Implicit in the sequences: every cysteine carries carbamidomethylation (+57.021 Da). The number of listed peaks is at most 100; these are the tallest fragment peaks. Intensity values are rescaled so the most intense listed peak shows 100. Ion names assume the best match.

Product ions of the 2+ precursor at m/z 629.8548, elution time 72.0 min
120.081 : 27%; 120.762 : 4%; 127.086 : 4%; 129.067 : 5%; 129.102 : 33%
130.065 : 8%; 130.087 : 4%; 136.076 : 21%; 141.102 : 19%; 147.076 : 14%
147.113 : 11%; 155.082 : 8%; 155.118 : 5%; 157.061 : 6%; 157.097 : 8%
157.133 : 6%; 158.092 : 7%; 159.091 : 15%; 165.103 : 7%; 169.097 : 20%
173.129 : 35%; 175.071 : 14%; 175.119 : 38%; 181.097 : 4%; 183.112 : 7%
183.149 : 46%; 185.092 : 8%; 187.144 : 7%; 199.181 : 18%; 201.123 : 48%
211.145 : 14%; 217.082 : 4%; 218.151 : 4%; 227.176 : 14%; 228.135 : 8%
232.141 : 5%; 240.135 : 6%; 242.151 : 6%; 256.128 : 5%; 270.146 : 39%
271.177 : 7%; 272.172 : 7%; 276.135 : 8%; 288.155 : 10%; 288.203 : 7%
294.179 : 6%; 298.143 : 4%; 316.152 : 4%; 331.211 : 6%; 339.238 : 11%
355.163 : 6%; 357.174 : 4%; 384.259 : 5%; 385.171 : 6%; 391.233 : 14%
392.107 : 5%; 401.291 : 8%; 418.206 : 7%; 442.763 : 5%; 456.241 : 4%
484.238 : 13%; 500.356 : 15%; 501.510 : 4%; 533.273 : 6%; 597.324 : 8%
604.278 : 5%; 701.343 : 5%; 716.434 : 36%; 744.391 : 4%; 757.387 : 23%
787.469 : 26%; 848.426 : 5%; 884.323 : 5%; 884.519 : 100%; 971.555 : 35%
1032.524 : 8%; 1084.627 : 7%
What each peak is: 175.119 y1; 288.203 y2; 401.291 y3; 500.356 y4; 716.434 y6; 787.469 y7; 884.519 y8; 442.763 y8++; 971.555 y9; 1084.627 y10; 175.071 b2; 288.155 b3; 158.092 y1-NH3; 271.177 y2-NH3; 384.259 y3-NH3; 157.061 b2-H2O; 270.146 b3-H2O; 357.174 b4-H2O; 147.076 a2; 256.128 internal-SPA; 316.152 internal-SEV; 385.171 internal-PASE; 484.238 internal-PASEV; 597.324 internal-PASEVI
Proposed peptide: SSLSPASEVILR - secure
Elemental formula: C54H95N15O19
Theoretical neutral mass: 1257.6929 Da
Matched intensity: 42%
Protein: Ribosomal RNA small subunit methyltransferase C (rsmC, B4EWW4)
Protein positions: 2-13
Species: Proteus mirabilis
Neutral mass: 1257.695 Da

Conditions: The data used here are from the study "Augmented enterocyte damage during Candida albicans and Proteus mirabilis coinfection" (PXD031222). The study covers Candida albicans and Proteus mirabilis HI4320. The study asks why coinfection of enterocytes with Candida albicans and Proteus mirabilis causes more host cell damage than either microbe alone. For proteomics, P. mirabilis was grown in plain cell culture medium (KBM) or in Candida-conditioned KBM (CCM) for 5 h. Bacterial pellets (proteome) and supernatants (secretome) were analysed to compare hemolysin HpmA abundance. Recorded for this sample: strain: HI4320; medium: KBM cell culture medium; treatment: none (unconditioned medium); time: 5 h. Digestion was done with trypsin. The peptides were measured on Q Exactive HF.